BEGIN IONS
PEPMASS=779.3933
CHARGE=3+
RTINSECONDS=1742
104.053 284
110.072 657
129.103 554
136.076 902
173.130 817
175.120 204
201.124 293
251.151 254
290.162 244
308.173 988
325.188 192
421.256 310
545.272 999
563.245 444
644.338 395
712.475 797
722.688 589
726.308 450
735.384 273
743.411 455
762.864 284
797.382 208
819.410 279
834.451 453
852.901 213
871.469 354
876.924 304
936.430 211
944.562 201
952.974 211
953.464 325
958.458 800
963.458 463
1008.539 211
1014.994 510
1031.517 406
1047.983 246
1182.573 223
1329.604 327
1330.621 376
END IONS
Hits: {"GIHLYDIGEGVC[+71.0371]HQVVPESGR": "almost certain"}
Mods: propionamide on C12; Bond coverage: 13 of 20; Protein match: 3-isopropylmalate dehydratase large subunit (leuC, A0A1M6ISZ5); Observed mass: 2335.158 Da; Residues whose order the peaks leave open: G1-I2, G8-V11, P17-G20
Ion assignments: 110.072 [imm(H)], 136.076 [imm(Y)], 175.120 [y_1+], 251.151 [int(IH)], 290.162 [b_3-H2O+], 308.173 [b_3+], 421.256 [b_4+], 545.272 [y_5+], 644.338 [y_6+], 722.688 [y_19+++], 743.411 [y_7+], 762.864 [y_14++], 797.382 [b_14++], 819.410 [y_15++], 871.469 [y_8+], 876.924 [y_16++], 958.458 [y_17++], 1008.539 [y_9+], 1014.994 [y_18++], 1182.573 [y_10+]

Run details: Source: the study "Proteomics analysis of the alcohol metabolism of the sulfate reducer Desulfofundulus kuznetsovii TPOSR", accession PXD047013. Organism(s): Desulfofundulus sp. TPOSR. The study asks which enzymes a newly isolated thermophilic sulfate reducer uses to oxidise methanol, since its methyl transferase operon is incomplete. Cells were grown with sulfate and methanol, ethanol or lactate as electron donor, in medium with or without cobalt and vitamin B12, and whole-cell proteomes were compared by label-free quantification. Proteins were proteolysed with trypsin. Instrument: Orbitrap Exploris 480 (fragmentation by HCD).